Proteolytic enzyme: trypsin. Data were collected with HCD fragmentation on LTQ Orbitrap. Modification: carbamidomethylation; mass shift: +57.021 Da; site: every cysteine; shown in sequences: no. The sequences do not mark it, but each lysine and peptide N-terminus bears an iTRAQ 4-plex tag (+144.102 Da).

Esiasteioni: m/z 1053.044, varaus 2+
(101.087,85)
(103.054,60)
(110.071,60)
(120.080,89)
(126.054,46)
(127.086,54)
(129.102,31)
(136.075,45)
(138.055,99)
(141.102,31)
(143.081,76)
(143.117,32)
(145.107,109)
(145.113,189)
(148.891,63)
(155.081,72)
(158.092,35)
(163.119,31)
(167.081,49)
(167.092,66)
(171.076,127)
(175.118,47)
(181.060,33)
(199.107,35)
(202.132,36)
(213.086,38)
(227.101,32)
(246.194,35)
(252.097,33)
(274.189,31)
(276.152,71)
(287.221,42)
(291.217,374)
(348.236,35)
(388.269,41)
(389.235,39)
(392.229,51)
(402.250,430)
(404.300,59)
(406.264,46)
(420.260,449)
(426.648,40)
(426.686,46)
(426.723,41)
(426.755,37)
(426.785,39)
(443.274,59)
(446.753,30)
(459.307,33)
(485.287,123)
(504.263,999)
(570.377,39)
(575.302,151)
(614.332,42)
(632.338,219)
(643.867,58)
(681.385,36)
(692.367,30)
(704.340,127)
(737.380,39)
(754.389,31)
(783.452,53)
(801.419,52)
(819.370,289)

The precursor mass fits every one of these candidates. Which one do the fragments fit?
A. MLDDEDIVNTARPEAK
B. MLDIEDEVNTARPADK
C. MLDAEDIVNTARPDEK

MLDAEDIVNTARPDEK, option C.

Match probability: 99%
Marked peaks: PD internal (213.086) | y1-NH3 (274.189) | b1 (276.152) | y1 (291.217) | b2 (389.235) | y2-H2O (402.250) | y2 (420.260) | b3 (504.263) | b4 (575.302) | y4-H2O (614.332) | y4 (632.338) | y10 2+ (643.867) | y11-H2O 2+ (692.367) | b5 (704.340) | b12 2+ (737.380) | y13 2+ (801.419) | b6 (819.370)